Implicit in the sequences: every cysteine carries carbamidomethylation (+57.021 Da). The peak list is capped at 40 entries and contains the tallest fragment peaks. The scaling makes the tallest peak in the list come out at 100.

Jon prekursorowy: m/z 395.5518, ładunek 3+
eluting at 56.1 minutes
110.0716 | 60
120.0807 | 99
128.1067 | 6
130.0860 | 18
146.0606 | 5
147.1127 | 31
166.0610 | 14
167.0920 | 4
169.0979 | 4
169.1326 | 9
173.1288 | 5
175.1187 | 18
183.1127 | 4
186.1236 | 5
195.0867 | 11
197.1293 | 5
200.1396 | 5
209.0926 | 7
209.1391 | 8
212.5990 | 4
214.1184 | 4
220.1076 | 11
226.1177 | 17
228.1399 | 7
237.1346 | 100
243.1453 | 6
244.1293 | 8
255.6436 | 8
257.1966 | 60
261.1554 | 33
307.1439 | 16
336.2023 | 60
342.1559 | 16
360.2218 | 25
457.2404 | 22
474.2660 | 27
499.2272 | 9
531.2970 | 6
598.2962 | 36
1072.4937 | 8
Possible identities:
- VHVFDLNVNK: 99%
PTMs: none; Chemical formula: C54H85N15O15; Theoretical neutral mass: 1183.6350 Da; Error: -1.2 ppm; Cleavages seen: 7 of 9; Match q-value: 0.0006; Source protein: Uncharacterized protein, isoform B (Dmel\CG9313, A0A0B4LG18); Location: 635-644; Protein's organism: Drosophila melanogaster; Observed mass: 1183.634 Da
Annotated peaks: [(147.1127, "y1 +K"), (261.1554, "y2 +N"), (360.2218, "y3 +V"), (474.2660, "y4 +N"), (237.1346, "b2 +VH"), (336.2023, "b3 +V"), (598.2962, "b5 +FD"), (130.0860, "y1-NH3"), (243.1453, "y2-H2O"), (244.1293, "y2-NH3"), (457.2404, "y4-NH3"), (209.1391, "a2"), (186.1236, "int(NV-CO)"), (214.1184, "int(NV)"), (499.2272, "int(HVFD)"), (110.0716, "imm H"), (120.0807, "imm F")]

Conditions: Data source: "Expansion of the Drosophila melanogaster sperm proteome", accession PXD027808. The sample comes from Drosophila melanogaster. The sample: strain: w1118; material: sperm from seminal vesicles; time: 7 days old; medium: cornmeal medium. enzyme=trypsin. For these measurements the instrument was Q Exactive.